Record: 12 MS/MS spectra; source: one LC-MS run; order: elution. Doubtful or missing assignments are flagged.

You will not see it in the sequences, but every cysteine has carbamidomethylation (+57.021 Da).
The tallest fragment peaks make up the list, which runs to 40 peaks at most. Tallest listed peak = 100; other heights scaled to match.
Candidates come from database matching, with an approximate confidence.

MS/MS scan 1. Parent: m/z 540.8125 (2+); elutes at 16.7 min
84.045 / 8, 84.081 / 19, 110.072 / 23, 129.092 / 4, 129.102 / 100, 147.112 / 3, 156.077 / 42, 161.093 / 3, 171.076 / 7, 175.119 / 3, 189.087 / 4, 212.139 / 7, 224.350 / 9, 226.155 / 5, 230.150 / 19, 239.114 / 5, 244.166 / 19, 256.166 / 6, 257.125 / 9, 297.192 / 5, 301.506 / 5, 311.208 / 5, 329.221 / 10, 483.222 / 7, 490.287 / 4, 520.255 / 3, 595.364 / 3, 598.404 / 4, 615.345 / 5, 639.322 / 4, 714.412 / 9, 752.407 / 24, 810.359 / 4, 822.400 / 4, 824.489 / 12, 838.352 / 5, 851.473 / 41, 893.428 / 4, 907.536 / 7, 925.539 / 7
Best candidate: TKVLRPETH, very high
Protein match: Small ribosomal subunit protein bS6 (rpsF, A0ABY6IBE3); Protein positions: 88-96; Protein's organism: Streptomyces peucetius
Peak identities: 84.045 = imm. E-H2O, 84.081 = imm. K-NH3, 110.072 = imm. H, 156.077 = y1, 212.139 = b2-H2O, 230.150 = b2, 239.114 = y2-H2O, 257.125 = y2, 311.208 = b3-H2O, 329.221 = b3, 483.222 = y4, 490.287 = y8(2+), 598.404 = b5, 639.322 = y5, 752.407 = y6, 851.473 = y7, 907.536 = b8-H2O, 925.539 = b8

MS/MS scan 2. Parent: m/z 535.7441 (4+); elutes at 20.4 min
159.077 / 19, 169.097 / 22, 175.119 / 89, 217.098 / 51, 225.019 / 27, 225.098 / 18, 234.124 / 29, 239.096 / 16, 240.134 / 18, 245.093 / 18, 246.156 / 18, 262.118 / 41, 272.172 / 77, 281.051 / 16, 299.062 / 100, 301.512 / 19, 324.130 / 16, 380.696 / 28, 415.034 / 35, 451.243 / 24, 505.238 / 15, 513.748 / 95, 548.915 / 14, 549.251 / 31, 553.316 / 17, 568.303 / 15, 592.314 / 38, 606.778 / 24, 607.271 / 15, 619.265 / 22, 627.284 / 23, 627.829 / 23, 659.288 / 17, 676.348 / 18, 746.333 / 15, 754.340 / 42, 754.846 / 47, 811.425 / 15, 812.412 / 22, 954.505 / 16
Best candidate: FNFSHGTHADHEERYHR, high
Protein match: Pyruvate kinase (pyk, A0ABY6IF33); Protein positions: 33-49; Protein's organism: Streptomyces peucetius
Peak identities: 175.119 = y1, 234.124 = a2, 245.093 = b2-NH3, 262.118 = b2, 324.130 = internal-HAD, 380.696 = y5(2+), 505.238 = y7-NH3(2+), 513.748 = y7(2+), 548.915 = y13(3+), 606.778 = y9(2+), 754.340 = y12(2+), 754.846 = y12(2+) iso1

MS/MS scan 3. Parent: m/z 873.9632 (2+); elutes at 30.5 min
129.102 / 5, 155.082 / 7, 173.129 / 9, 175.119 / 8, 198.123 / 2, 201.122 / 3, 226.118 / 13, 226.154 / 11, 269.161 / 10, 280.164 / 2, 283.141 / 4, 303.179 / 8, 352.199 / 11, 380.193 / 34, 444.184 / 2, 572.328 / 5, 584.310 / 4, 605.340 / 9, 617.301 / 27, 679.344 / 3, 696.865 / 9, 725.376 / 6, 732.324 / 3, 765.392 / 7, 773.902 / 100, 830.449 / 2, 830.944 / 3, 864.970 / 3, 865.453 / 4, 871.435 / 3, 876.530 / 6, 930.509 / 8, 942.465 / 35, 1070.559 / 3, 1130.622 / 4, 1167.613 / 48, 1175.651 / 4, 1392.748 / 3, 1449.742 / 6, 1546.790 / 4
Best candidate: SLPGPQPKPLDANEAGR, very high
Peak identities: 155.082 = internal-PG, 173.129 = a2, 175.119 = y1, 198.123 = internal-PQ-CO, 201.122 = b2, 226.118 = internal-PQ, 226.154 = internal-PK, 280.164 = b3-H2O, 283.141 = internal-GPQ, 303.179 = y3, 380.193 = internal-PGPQ, 584.310 = y11(2+), 605.340 = internal-PGPQPK, 617.301 = y6, 696.865 = y13(2+), 725.376 = y14(2+), 732.324 = y7, 765.392 = y15-NH3(2+), 773.902 = y15(2+), 830.449 = y16(2+), 830.944 = y16(2+) iso1, 865.453 = precursor-NH3(2+), 942.465 = y9, 1070.559 = y10, 1130.622 = b11, 1167.613 = y11, 1449.742 = y14, 1546.790 = y15

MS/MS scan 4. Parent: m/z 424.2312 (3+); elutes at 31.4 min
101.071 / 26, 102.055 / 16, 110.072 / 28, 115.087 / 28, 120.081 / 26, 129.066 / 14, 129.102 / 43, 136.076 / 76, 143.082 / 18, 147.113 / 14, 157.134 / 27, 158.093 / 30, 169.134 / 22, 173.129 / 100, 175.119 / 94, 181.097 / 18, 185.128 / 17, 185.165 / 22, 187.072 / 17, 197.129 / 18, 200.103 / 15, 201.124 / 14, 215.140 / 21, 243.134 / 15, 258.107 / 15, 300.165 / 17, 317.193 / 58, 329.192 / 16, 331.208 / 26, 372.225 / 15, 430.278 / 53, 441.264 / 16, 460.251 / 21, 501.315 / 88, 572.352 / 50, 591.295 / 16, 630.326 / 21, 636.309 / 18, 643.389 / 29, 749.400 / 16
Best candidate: IEGEAQAAAIAAR, very high
Peak identities: 101.071 = imm. Q, 102.055 = imm. E, 158.093 = y1-NH3, 175.119 = y1, 215.140 = a2, 243.134 = b2, 258.107 = internal-GEA, 300.165 = y3-NH3, 317.193 = y3, 430.278 = y4, 501.315 = y5, 572.352 = y6, 643.389 = y7

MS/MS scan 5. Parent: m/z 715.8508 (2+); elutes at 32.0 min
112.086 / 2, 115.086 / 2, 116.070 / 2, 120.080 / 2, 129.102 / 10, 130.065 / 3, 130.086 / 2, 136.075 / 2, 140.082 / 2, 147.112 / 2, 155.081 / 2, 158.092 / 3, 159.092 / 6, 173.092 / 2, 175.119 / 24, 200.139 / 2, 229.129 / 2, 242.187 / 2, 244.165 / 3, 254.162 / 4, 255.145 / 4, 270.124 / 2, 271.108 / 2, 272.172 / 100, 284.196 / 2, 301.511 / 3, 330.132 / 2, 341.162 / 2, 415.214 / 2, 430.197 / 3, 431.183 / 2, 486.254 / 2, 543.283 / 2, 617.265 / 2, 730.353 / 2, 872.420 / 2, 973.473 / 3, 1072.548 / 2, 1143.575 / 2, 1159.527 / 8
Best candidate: WTAEEIKDADPR, very high
Peak identities: 112.086 = imm. R-NH3, 158.092 = y1-NH3, 159.092 = imm. W, 175.119 = y1, 242.187 = internal-IK, 254.162 = y2-H2O, 255.145 = y2-NH3, 270.124 = b2-H2O, 272.172 = y2, 330.132 = internal-AEE, 341.162 = b3-H2O, 430.197 = internal-KDAD, 431.183 = internal-TAEE, 617.265 = b5, 730.353 = b6, 973.473 = b8, 1072.548 = y9, 1143.575 = y10, 1159.527 = b10

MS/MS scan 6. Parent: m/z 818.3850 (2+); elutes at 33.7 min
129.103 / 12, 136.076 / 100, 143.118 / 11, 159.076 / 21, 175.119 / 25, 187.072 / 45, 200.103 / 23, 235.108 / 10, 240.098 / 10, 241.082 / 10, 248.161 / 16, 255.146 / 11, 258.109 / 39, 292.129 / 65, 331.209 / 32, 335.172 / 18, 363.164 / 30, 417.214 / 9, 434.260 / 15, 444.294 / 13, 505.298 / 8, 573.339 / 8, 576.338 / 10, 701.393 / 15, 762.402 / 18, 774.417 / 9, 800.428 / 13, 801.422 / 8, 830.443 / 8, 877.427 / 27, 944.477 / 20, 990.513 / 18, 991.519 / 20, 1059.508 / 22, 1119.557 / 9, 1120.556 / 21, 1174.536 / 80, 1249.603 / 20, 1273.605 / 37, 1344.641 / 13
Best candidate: AGYAVDDNEQEIGVR, very high
Protein match: IclR family transcriptional regulator (OGH68_30625, A0ABY6IHK0); Protein positions: 198-212; Protein's organism: Streptomyces peucetius
Peak identities: 136.076 = imm. Y, 175.119 = y1, 235.108 = internal-YA, 240.098 = internal-EQ-H2O, 258.109 = internal-EQ, 292.129 = b3, 331.209 = y3, 335.172 = a4, 363.164 = b4, 444.294 = y4, 573.339 = y5, 701.393 = y6, 830.443 = y7, 944.477 = y8, 1059.508 = y9, 1174.536 = y10, 1273.605 = y11, 1344.641 = y12

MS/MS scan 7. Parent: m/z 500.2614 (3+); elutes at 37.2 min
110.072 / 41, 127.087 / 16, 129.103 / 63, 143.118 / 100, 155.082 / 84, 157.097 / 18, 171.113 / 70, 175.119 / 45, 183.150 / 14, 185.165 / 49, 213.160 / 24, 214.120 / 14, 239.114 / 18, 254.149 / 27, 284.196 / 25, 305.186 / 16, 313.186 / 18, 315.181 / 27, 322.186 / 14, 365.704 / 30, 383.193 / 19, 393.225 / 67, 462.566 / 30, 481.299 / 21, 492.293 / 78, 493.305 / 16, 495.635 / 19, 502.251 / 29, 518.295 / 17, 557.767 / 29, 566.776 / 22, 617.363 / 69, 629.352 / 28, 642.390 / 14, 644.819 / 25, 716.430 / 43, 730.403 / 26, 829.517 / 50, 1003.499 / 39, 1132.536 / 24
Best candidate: IPGVEGTDTHVAFR, very high
Protein match: Lrp/AsnC ligand binding domain-containing protein (OGH68_09390, A0ABY6I7F6); Protein positions: 63-76; Protein's organism: Streptomyces peucetius
Peak identities: 110.072 = imm. H, 175.119 = y1, 183.150 = a2, 254.149 = internal-PGV, 315.181 = y5(2+), 322.186 = y2, 365.704 = y6(2+), 383.193 = internal-PGVE, 393.225 = y3, 462.566 = y13(3+), 492.293 = y4, 502.251 = y9(2+), 557.767 = y10-H2O(2+), 566.776 = y10(2+), 629.352 = y5, 644.819 = y12(2+), 730.403 = y6, 1003.499 = y9, 1132.536 = y10
Probably co-isolated: AVLVVNVASK (2+), giving 171.113 = b2, 284.196 = b3, 518.295 = y5, 617.363 = y6, 716.430 = y7, 829.517 = y8

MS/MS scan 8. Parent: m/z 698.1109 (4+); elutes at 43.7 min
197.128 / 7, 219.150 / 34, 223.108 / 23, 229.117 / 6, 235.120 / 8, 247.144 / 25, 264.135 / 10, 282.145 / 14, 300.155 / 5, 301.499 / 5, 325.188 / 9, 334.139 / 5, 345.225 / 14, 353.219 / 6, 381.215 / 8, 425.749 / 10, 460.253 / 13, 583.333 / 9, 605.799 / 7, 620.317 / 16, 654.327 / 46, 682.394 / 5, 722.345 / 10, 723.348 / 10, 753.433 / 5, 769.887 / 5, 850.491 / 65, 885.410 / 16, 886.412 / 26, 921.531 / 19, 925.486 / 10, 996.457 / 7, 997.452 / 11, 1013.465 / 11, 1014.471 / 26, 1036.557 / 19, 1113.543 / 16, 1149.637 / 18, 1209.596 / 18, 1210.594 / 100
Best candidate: SYGAVPHEVPTIAVEPPRTPQQMER, low
Peak identities: 223.108 = a2, 620.317 = y10(2+), 769.887 = y13(2+), 925.486 = y16(2+)
Probably co-isolated: FVLDAPAVATHVR (2+), giving 247.144 = b2, 583.333 = y5, 682.394 = y6, 753.433 = y7, 850.491 = y8, 921.531 = y9, 1036.557 = y10, 1149.637 = y11

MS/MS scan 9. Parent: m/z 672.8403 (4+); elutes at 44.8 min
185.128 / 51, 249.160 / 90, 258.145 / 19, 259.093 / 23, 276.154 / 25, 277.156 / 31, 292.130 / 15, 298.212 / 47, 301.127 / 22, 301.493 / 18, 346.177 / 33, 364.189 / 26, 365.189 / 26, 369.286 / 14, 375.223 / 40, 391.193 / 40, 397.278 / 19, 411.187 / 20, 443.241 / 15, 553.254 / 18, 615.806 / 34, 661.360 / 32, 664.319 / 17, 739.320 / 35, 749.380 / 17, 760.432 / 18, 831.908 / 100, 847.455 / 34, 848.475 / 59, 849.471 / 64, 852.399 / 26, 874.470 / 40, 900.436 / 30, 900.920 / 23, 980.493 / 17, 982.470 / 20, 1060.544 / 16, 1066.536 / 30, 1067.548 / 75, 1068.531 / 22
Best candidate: AIEEIGLYHPTYNPSRIEVDSER, high
Protein match: Small ribosomal subunit protein bS16 (rpsP, A0ABY6ICD4); Protein positions: 33-55; Protein's organism: Streptomyces peucetius
Peak identities: 185.128 = b2, 364.189 = y9(3+), 391.193 = y3, 749.380 = y19(3+), 831.908 = y14(2+), 900.436 = y15(2+)

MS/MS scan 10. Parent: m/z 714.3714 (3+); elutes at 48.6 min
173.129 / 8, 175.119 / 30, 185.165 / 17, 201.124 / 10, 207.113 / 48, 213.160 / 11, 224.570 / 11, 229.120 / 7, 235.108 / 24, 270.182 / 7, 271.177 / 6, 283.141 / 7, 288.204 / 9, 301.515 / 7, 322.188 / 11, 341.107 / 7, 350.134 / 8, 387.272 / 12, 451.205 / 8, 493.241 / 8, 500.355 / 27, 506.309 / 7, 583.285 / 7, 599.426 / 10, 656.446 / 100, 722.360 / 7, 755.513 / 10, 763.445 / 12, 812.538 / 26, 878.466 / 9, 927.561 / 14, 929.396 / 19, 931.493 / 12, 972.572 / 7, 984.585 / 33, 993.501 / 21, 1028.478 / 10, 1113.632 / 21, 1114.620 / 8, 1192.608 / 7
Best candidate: AYDSKGSGYVEGDGVGVLVLR, very high
Peak identities: 175.119 = y1, 185.165 = internal-VL-CO, 201.124 = internal-VE-CO, 207.113 = a2, 213.160 = internal-VL, 229.120 = internal-VE, 235.108 = b2, 270.182 = internal-GVL, 271.177 = y2-NH3, 288.204 = y2, 350.134 = b3, 387.272 = y3, 500.355 = y4, 599.426 = y5, 656.446 = y6, 755.513 = y7, 812.538 = y8, 927.561 = y9, 929.396 = b9, 984.585 = y10, 1028.478 = b10, 1113.632 = y11

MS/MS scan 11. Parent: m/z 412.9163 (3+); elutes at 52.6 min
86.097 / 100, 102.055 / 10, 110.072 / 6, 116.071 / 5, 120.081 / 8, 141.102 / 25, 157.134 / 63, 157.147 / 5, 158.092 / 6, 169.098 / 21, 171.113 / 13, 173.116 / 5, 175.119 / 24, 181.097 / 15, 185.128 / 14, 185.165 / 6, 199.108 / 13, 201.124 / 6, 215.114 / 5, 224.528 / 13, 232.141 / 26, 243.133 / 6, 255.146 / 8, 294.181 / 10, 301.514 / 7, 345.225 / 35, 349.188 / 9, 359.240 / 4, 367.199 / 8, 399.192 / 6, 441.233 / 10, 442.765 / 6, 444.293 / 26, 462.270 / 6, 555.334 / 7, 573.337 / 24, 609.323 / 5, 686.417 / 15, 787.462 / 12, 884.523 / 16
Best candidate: ALPAPTLEVLGR, very high
Peak identities: 86.097 = imm. L/I, 102.055 = imm. E, 141.102 = internal-PA-CO, 157.134 = a2, 158.092 = y1-NH3, 169.098 = internal-PA, 171.113 = internal-LG, 173.116 = y3(2+), 175.119 = y1, 181.097 = internal-PT-H2O, 185.128 = b2, 199.108 = internal-PT, 215.114 = y2-NH3, 232.141 = y2, 243.133 = internal-LE, 345.225 = y3, 367.199 = internal-PAPT, 441.233 = internal-PTLE, 442.765 = y8(2+), 444.293 = y4, 573.337 = y5, 609.323 = internal-PAPTLE, 686.417 = y6, 787.462 = y7, 884.523 = y8

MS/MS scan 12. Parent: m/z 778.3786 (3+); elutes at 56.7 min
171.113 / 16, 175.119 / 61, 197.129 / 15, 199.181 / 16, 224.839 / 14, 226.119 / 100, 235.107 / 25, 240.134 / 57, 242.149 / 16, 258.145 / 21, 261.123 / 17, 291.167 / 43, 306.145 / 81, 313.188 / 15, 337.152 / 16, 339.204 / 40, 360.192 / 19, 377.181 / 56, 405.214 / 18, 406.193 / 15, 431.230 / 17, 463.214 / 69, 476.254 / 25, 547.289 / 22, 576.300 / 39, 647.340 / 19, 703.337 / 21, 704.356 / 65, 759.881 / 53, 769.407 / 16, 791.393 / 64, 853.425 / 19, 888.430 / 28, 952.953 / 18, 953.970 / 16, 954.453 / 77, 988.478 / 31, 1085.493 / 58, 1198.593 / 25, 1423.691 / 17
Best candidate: AAYAVAFSEPQIMYSGAIGDGSK, very high
Protein match: UPF0182 protein OGH68_24340 (OGH68_24340, A0ABY6II32); Protein positions: 529-551; Protein's organism: Streptomyces peucetius
Peak identities: 171.113 = internal-AV, 226.119 = internal-PQ, 235.107 = internal-AY, 242.149 = internal-QI, 291.167 = y3, 306.145 = b3, 339.204 = internal-PQI, 377.181 = b4, 405.214 = internal-AYAV, 406.193 = y4, 463.214 = y5, 476.254 = b5, 547.289 = b6, 576.300 = y6, 647.340 = y7, 703.337 = y14-H2O(2+), 704.356 = y8, 791.393 = y9, 954.453 = y10, 1085.493 = y11, 1423.691 = y14

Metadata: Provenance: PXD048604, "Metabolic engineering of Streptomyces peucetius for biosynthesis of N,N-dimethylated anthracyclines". Species: Streptomyces peucetius subsp. caesius. The peptides come from proteins digested with trypsin. Instrument: Q Exactive HF, HCD.